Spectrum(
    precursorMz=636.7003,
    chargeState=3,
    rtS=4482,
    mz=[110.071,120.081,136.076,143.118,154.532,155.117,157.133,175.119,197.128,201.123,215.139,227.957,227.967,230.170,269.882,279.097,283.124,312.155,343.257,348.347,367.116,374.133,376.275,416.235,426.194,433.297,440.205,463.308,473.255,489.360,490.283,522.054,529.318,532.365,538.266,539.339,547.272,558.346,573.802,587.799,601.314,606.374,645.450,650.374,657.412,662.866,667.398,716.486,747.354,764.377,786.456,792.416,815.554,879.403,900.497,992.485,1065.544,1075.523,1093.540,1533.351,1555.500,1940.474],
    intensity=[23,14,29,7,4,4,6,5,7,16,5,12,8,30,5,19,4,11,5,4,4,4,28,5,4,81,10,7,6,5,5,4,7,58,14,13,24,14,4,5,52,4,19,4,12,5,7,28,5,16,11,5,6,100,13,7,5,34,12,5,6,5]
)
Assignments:
m/z 136.08: immonium Y
m/z 197.13: internal-IT-18
m/z 201.12: internal-TV
m/z 215.14: internal-IT
m/z 230.17: intact tag
m/z 279.10: internal-YD
m/z 376.28: y1
m/z 416.24: b2
m/z 433.30: y2
m/z 473.26: b3
m/z 532.37: y3
m/z 601.31: b4
m/z 645.45: y4
m/z 716.49: y5
m/z 747.35: b5-17
m/z 764.38: b5
m/z 815.55: y6
m/z 879.40: b6
m/z 992.49: b7
m/z 1065.54: a8
m/z 1075.52: b8-18
m/z 1093.54: b8
Assignment: (tmt)-DAGQYDITVAIVGK(tmt) - 99%
Modified residues: a TMT 6/10/11-plex tag on the N-terminus and a TMT 6/10/11-plex tag on K14
Elemental formula: C80[13C]8H144N18[15N]2O26
Source protein: Proteasome subunit alpha type-1 (Prosalpha6, P12881)
Protein's organism: Drosophila melanogaster

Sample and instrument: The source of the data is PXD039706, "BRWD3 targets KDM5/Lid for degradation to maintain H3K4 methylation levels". Taxon: Drosophila melanogaster. Recorded for this sample: material: embryos; time: 18-24 h after egg laying; extract: anti-HA immunoprecipitation; mixed conditions: BRWD3-HA IP and Oregon-R control IP, 3 replicates each. Peptides were generated by digestion with trypsin. Note that the data were acquired on Orbitrap Fusion with HCD fragmentation.